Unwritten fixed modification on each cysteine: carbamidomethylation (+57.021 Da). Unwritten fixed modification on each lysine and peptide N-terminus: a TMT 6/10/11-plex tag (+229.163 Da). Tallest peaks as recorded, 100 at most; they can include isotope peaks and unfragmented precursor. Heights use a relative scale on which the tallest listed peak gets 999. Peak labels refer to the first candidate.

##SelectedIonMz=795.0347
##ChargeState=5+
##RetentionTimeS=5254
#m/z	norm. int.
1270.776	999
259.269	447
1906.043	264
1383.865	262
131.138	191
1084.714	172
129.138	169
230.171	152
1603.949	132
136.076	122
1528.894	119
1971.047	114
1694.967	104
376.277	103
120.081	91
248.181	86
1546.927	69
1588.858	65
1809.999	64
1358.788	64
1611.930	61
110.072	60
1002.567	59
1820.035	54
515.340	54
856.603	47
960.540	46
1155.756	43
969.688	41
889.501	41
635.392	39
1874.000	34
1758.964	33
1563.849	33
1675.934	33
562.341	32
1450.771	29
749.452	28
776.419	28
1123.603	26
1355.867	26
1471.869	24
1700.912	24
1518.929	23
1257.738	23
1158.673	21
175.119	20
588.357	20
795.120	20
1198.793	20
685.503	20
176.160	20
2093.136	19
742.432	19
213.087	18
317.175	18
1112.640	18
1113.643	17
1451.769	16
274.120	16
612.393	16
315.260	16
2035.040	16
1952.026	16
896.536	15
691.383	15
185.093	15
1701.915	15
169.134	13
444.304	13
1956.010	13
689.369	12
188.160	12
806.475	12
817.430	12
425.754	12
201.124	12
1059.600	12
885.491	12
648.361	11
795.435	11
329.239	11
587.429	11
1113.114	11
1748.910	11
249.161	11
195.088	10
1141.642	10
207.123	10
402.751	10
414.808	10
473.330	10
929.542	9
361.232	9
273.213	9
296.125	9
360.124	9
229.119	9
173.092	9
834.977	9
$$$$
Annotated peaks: 376.277 y1 +K; 562.341 y3 +GE; 691.383 y4 +E; 1002.567 y7 +PTI; 1158.673 y8 +R; 1257.738 y9 +V; 1358.788 y10 +T; 1471.869 y11 +I; 1528.894 y12 +G; 1675.934 y13 +M[+15.9949]; 2035.040 y16 +PDM[+15.9949]; 587.429 b1 +K; 856.603 b4 +VGL; 969.688 b5 +I; 1084.714 b6 +D; 1155.756 b7 +A; 1270.776 b8 +D; 1383.865 b9 +I; 1546.927 b10 +Y; 1603.949 b11 +G; 1141.642 y8-NH3; 1611.930 y13-CH4SO; 1758.964 y14-CH4SO; 1874.000 y15-CH4SO; 1971.047 y16-CH4SO; 1820.035 b13-H2O; 1355.867 a9; 1518.929 a10; 185.093 internal PD-CO; 201.124 internal TV; 213.087 internal PD; 229.119 internal ID; 360.124 internal PDM[+15.9949]; 120.081 imm(F); 136.076 imm(Y); 230.171 cleaved tag; 129.138 tag reporter; 131.138 tag reporter
Ranked matches:
1. KVGLIDADIYGFSVPDM[+15.9949]M[+15.9949]GITVRPTIEGEK | very high, 99%
Molecular formula: C169[13C]12H295N38[15N]3O53S2; Monoisotopic mass: 3970.1404 Da; Precursor mass error: -0.8 ppm; Share of listed intensity explained: 63%; Cleavages seen: 20 of 29; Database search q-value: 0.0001; From protein: Iron-sulfur cluster carrier protein (salA, P50863); Protein positions: 137-166; Organism: Bacillus subtilis; Residues the ladder does not order: V2-L4, F12-V14, P15-M17, P24-I26, G28-E29

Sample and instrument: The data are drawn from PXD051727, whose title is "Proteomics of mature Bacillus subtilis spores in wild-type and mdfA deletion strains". The sample was obtained from Bacillus subtilis PY79. Conditions of this sample: strain: PY79; material: mature spores; extract: high pH reversed-phase peptide fraction; fraction: 5. The protease used was trypsin. These spectra were measured on Orbitrap Fusion.